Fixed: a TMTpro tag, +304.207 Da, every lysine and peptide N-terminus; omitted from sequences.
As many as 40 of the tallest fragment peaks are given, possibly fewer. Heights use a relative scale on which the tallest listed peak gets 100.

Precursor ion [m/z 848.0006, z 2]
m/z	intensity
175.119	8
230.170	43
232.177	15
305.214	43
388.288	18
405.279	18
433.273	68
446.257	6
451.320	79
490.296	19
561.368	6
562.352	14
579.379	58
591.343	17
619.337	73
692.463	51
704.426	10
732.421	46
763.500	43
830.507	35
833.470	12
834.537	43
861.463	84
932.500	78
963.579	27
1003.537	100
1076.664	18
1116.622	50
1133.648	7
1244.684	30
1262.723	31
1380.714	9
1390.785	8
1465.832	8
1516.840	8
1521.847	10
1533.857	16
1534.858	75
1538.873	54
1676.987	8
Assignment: QGELEAALQK
Certainty: almost certain
Matched intensity: 76% | Bond coverage: 9 of 9 | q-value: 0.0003 | Source protein: Keratin, type II cytoskeletal 7 (Krt7, Q9DCV7) | Species: Mus musculus | Precursor neutral mass: 1693.987 Da
Explained peaks:
451.320 y1
579.379 y2
692.463 y3
763.500 y4
834.537 y5
963.579 y6
1076.664 y7
1262.723 y9
433.273 b1
490.296 b2
619.337 b3
732.421 b4
861.463 b5
932.500 b6
1003.537 b7
1116.622 b8
1244.684 b9
561.368 y2-H2O
562.352 y2-NH3
405.279 a1
591.343 a3
704.426 a4
833.470 a5
305.214 tag ion

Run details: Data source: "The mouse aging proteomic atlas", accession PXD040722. Organism: Mus musculus. Recorded for this sample: strain: C57BL/6J; genotype: wild type; mixed in run: ages 6, 15, 24 and 30 months. The proteins had been digested by trypsin. The instrument was Orbitrap Fusion Lumos.